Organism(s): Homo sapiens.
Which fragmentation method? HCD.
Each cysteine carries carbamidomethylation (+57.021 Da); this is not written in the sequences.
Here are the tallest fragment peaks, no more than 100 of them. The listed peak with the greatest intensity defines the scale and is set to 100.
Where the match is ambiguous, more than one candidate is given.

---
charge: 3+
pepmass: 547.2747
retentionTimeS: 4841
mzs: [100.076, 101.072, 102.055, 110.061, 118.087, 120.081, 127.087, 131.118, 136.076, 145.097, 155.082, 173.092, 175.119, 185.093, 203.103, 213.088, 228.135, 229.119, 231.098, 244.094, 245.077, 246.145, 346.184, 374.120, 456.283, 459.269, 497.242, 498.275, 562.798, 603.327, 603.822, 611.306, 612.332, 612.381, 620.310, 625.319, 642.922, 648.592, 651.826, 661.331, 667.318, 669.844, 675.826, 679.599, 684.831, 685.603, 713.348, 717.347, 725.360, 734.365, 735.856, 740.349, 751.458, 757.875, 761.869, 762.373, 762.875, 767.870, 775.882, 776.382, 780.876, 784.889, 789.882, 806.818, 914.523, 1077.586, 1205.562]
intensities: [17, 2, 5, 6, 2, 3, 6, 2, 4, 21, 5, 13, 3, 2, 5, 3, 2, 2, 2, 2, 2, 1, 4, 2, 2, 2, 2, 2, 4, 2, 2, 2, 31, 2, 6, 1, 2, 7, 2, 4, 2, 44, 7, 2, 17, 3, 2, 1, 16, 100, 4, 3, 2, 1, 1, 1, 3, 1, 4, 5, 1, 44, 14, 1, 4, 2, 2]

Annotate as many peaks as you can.
y1 (118.087); y2 (246.145); y4 (456.283); y5 (612.381); y9^2 (612.332); y10^2 (669.844); y11^2 (734.365); y12^2 (784.889); b2 (173.092); b12^2 (761.869); y1-18 (100.076); y2-18 (228.135); y2-17 (229.119); y6-17 (751.458); y7-17 (914.523); y8-17 (1077.586); y9-18^2 (603.327); y9-17^2 (603.822); y10-17^2 (661.331); y11-18^2 (725.360); y12-18^2 (775.882); y12-17^2 (776.382); b2-18 (155.082); a2 (145.097); int. TE-28 (203.103); int. TE-18 (213.088); int. TE (231.098); int. ED (245.077); int. EDE (374.120); Imm-Q (101.072); Imm-E (102.055); Imm-Y (136.076); b12^2 13C (762.373)

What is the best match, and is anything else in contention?
ATEDEYYRRPLQV
Match confidence: confident, 99%

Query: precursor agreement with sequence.
Calculated m/z 547.2740 implies an error of +1.3 ppm.

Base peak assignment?
The peak at m/z 734.365 is the ion y11^2, which here means the last 11 residues (EDEYYRRPLQV), charge 2+.